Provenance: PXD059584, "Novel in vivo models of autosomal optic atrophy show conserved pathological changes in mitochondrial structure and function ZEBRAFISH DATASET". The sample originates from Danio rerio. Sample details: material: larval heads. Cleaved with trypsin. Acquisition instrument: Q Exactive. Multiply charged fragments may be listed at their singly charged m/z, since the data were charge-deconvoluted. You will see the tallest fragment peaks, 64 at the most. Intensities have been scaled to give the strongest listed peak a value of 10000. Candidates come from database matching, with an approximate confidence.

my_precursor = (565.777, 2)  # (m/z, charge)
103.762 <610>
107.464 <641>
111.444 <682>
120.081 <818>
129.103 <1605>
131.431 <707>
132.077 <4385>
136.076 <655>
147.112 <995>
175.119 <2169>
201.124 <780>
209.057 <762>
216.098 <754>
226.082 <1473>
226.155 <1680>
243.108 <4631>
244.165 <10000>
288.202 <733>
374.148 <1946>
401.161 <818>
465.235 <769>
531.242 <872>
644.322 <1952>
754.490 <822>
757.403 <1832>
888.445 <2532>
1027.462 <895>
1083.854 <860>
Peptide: NQMIIGDDPK
Estimated probability: 0.55
Alternative assignments: NQMLLGDDPK (prob. 0.40)
The I/L forms fit the peaks equally well.
Measured neutral mass: 1129.539 Da
Peaks accounted for under the best match:
* 147.112 = y(1)
* 244.165 = y(2)
* 531.242 = y(5)
* 644.322 = y(6)
* 757.403 = y(7)
* 888.445 = y(8)
* 243.108 = b(2)
* 374.148 = b(3)
* 129.103 = y(1)-H2O
* 226.155 = y(2)-H2O
* 226.082 = b(2)-NH3